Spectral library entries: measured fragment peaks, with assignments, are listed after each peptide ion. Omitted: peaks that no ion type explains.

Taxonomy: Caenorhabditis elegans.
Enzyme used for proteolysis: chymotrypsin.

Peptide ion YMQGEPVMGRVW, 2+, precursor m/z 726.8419
* 844.451 | 100 <y7>
* 1030.514 | 32 <y9>
* 267.116 | 20 <a2>
* 1158.574 | 17 <y10>
* 136.076 | 17 <immonium Y>
* 648.330 | 15 <y5>
* 517.290 | 9 <y4>
* 315.130 | 8 <QGE internal>
* 1141.546 | 8 <y10-NH3>
* 1140.565 | 7 <y10-H2O>
* 973.492 | 6 <y8>
* 747.400 | 6 <y6>
* 541.292 | 6 <PVMGR internal>
* 260.106 | 5 <MQ internal>
* 297.120 | 5 <QGE-H2O internal>
* 295.111 | 4 <b2>
* 197.129 | 4 <PV internal>
* 169.134 | 4 <PV-CO internal>
* 423.170 | 2 <b3>
Confidence in the match: firm